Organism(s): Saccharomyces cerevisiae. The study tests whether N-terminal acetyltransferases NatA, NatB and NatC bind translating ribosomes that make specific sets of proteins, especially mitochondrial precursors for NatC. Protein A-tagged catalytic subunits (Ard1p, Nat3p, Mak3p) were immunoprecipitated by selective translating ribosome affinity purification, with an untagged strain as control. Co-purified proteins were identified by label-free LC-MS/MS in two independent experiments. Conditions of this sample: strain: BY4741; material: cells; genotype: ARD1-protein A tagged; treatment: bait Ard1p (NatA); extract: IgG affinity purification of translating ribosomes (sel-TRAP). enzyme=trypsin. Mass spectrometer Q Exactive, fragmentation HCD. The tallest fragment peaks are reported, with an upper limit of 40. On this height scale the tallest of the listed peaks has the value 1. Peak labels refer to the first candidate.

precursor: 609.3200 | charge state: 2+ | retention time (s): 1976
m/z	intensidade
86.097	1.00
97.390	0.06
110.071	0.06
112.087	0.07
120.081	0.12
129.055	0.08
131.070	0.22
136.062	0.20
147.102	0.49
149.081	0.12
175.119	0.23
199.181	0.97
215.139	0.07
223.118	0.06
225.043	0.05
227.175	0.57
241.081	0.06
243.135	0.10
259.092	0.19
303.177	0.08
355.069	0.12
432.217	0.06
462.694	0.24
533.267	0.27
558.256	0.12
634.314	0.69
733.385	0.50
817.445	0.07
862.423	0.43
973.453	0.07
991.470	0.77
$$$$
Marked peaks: imm. L/I (86.10); a2 (199.18); y8 (991.47); y5 (634.31); b2 (227.18); y6 (733.39); y7 (862.42); y4 (533.27); y1 (175.12); int. EE (259.09); int. LE (243.14); y2 (303.18); y8-H2O (973.45); int. LE-CO (215.14); imm. R-NH3 (112.09); int. EE-H2O (241.08); y3 (432.22)
Proposed peptide: LLEEVTTEQR
How sure: almost certain, 99%
Mods: none | Formula: C51H88N14O20 | Monoisotopic mass: 1216.6299 Da | Precursor mass error: -3.7 ppm | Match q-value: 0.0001 | Protein's organism: Saccharomyces cerevisiae